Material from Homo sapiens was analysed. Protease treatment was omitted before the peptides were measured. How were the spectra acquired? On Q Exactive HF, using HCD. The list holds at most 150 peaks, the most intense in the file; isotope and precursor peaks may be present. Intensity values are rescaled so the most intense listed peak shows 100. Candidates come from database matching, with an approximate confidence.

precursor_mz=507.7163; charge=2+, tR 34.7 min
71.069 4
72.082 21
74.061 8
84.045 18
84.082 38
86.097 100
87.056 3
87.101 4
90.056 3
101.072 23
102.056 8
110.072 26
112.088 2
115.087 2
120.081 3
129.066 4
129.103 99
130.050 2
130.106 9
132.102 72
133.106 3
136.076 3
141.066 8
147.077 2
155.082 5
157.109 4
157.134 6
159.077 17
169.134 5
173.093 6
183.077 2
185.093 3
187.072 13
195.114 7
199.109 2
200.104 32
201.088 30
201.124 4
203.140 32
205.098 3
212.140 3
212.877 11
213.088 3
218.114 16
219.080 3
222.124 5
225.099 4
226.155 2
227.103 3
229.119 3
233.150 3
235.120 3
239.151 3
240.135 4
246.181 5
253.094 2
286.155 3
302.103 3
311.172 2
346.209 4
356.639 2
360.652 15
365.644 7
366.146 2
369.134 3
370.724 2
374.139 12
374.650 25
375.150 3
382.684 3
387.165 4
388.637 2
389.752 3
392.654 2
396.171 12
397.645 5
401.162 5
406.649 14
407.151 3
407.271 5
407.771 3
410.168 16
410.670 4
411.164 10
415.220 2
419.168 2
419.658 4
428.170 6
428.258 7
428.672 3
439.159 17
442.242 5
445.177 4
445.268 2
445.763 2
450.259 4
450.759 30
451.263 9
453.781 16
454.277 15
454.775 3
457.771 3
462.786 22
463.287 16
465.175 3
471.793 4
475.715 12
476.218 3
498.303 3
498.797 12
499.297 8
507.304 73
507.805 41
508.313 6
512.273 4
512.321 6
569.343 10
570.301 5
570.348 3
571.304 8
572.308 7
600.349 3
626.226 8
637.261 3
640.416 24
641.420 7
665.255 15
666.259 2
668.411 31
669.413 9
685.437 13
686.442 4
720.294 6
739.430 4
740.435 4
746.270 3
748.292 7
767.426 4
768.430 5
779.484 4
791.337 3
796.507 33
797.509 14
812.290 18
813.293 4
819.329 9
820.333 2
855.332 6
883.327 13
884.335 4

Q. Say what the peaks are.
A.
132.102 → y1 +L
203.140 → y2 +A
187.072 → b2 +GE
439.159 → b4 +DH
665.255 → b6 +PE
812.290 → b7 +M[Oxidation]
406.649 → b7²⁺
883.327 → b8 +A
415.220 → y4-CH4SO
512.273 → y5-CH4SO
748.292 → b7-CH4SO
397.645 → b7-H2O²⁺
819.329 → b8-CH4SO
159.077 → a2
411.164 → a4
637.261 → a6
855.332 → a8
475.715 → precursor-CH4SO²⁺
374.139 → PEM[Oxidation] internal
445.177 → PEM[Oxidation]A internal
84.045 → Imm-E-H2O
86.097 → Imm-L/I
102.056 → Imm-E
110.072 → Imm-H
87.101 → Imm-L/I M+1
133.106 → y1 M+1
407.151 → b7²⁺ M+1
476.218 → precursor-CH4SO²⁺ M+1
666.259 → b6 M+1
813.293 → b7 M+1
820.333 → b8-CH4SO M+1
884.335 → b8 M+1

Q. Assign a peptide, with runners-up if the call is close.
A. GEDHPEM[Oxidation]AL
Probability correct: 99%
Apparently also in the isolation window: RLLEGVKQA (2+, m/z 507.31): y1 90.056, y2 218.114, y3 346.209, b4 512.321, b5 569.343, b6 668.411, b7 796.507